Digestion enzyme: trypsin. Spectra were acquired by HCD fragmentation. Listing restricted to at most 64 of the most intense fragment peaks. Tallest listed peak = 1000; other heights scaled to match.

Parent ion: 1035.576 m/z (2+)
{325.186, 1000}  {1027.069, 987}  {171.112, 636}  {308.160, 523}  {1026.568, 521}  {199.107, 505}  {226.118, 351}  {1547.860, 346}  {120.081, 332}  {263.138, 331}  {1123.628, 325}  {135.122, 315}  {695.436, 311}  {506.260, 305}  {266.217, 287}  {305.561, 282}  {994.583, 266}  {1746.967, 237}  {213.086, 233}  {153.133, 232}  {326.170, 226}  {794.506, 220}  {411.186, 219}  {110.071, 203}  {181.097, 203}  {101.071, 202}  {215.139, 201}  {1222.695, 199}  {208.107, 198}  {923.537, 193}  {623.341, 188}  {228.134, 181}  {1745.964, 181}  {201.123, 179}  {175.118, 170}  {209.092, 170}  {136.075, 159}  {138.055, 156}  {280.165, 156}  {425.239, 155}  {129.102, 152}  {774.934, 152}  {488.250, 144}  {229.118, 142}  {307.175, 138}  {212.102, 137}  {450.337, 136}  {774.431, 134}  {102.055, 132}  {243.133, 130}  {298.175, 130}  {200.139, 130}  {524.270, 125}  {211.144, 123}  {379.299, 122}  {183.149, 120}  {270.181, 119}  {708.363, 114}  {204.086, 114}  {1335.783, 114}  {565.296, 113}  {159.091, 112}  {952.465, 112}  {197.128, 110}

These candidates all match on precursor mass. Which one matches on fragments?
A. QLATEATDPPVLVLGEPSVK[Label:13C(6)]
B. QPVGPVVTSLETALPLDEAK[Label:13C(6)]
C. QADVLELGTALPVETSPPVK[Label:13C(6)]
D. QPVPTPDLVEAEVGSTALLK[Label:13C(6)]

Best fit: D

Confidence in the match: 0.99
Marked peaks:
325.186: b3
1027.069: parent-H2O^2 iso1
171.112: int. PT-CO
308.160: b3-NH3
1026.568: parent-H2O^2
199.107: int. PT
226.118: b2
1547.860: y15
1123.628: y11
135.122: y1-H2O
695.436: y7
506.260: b5-NH3
266.217: y2
994.583: y10
1746.967: y17 iso1
213.086: int. PD
153.133: y1
326.170: int. PDL
794.506: y8
411.186: int. PTPD
181.097: int. PT-H2O
101.071: a1
1222.695: y12
208.107: b2-H2O
623.341: int. PTPDLV
1745.964: y17
201.123: int. DL-CO
209.092: b2-NH3
280.165: int. VPT-H2O
425.239: int. PDLV
774.934: y15^2 iso1
229.118: int. DL
307.175: b3-H2O
450.337: y4
774.431: y15^2
102.055: imm. E
298.175: int. VPT
524.270: int. PTPDL
379.299: y3
1335.783: y13
197.128: int. PV